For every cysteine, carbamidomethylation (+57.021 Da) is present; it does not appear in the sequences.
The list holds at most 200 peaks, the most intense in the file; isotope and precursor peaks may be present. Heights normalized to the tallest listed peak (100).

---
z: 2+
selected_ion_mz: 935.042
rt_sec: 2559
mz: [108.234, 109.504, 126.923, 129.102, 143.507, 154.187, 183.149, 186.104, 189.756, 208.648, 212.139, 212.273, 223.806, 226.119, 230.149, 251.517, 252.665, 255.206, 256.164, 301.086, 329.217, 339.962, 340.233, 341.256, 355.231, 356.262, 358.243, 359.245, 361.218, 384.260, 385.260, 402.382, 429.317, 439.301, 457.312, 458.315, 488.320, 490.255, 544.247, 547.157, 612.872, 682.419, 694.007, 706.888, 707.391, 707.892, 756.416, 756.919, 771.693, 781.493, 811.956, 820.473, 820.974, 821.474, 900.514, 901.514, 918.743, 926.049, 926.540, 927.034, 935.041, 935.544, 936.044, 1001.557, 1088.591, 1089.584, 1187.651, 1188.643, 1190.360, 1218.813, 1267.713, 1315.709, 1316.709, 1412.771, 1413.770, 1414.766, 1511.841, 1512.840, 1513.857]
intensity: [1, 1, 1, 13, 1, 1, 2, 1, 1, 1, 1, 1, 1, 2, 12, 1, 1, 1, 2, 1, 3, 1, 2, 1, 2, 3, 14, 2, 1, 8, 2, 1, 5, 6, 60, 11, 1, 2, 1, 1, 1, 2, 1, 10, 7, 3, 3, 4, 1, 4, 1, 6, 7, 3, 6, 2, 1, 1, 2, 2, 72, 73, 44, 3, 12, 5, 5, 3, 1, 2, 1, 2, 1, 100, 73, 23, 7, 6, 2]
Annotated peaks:
ion	m/z
y3 +VSR	361.218
y4 +E	490.255
y8	900.514
y9 +T	1001.557
y10 +S	1088.591
y11 +V	1187.651
y12 +Q	1315.709
y13 +P	1412.771
y13^2	706.888
y14 +V	1511.841
y14^2	756.416
y15^2 +K	820.473
b2 +TK	230.149
b3 +K	358.243
b4 +V	457.312
b6 +PQ	682.419
b7 +V	781.493
y15-NH3^2	811.956
b2-H2O	212.139
b3-H2O	340.233
b4-H2O	439.301
a4	429.317
precursor-H2O^2	926.049
precursor-NH3^2	926.540
precursor^2	935.041
internal-PQ	226.119
internal-KKV	356.262
b3 M+1	359.245
b4 M+1	458.315
y13^2 M+1	707.391
y13^2 M+2	707.892
y14^2 M+1	756.919
y15^2 M+1	820.974
y15^2 M+2	821.474
y8 M+1	901.514
precursor-NH3^2 M+1	927.034
precursor^2 M+1	935.544
precursor^2 M+2	936.044
y12 M+1	1316.709
y13 M+1	1413.770
y13 M+2	1414.766
y14 M+1	1512.840
Candidate peptides:
- TKKVPQVSTPTLVEVSR (almost certain, 99%)
Modified residues: none
Elemental formula: C82H145N23O26
Monoisotopic mass: 1868.0731 Da
Backbone bonds with an ion: 10 of 16
From protein: Albumin (ALB, P02768)
Position in protein: 436-452
Stretches of unproven order: T1-K2, P10-V13, V15-R17

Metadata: Origin (species): Homo sapiens. Acquired with HCD fragmentation.